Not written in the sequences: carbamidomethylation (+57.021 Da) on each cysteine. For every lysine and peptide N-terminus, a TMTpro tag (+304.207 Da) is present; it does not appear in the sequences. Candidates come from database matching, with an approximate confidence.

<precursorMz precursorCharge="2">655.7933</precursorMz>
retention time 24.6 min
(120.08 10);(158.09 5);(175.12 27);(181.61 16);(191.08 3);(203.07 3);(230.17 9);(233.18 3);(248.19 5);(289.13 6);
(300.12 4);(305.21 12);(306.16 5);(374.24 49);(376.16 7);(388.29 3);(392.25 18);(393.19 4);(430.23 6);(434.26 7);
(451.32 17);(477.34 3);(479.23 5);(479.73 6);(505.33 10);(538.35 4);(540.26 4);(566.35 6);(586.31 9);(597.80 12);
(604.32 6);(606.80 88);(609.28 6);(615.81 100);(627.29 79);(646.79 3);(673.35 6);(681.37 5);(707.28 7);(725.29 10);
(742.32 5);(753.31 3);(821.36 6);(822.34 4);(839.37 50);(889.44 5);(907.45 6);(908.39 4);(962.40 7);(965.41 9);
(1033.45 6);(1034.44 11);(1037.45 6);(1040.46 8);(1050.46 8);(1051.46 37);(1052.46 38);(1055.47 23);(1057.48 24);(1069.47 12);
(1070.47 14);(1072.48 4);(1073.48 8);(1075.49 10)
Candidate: S(+79.97)PDSFSMR 99%
Modified residues: phosphorylation on S1
Molecular formula: C46[13C]7H85N12[15N]2O20PS
Monoisotopic mass: 1309.5698 Da
Error: +1.7 ppm
Explained intensity: 40%
Bonds covered: 7 of 7
Organism: Homo sapiens
Measured neutral mass: 1309.572 Da
Labelled peaks:
175.12: y1
306.16: y2
393.19: y3
540.26: y4
627.29: y5
742.32: y6
839.37: y7
158.09: y1-NH3
289.13: y2-NH3
376.16: y3-NH3
609.28: y5-H2O
725.29: y6-NH3
821.36: y7-H2O
822.34: y7-NH3
586.31: b3-H3PO4
673.35: b4-H3PO4
753.31: b4-H2O
907.45: b6-H3PO4
606.80: precursor-H3PO4²⁺
646.79: precursor-H2O²⁺
300.12: internal PDS
120.08: immonium F
305.21: whole tag

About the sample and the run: The specimen is from Homo sapiens. Conditions of this sample: strain: RPE1; material: cells; tmt mix: wild type and Cdh1 mutant, barasertib and untreated. For digestion, trypsin was used. Spectra were acquired by HCD fragmentation; the instrument was Orbitrap Eclipse.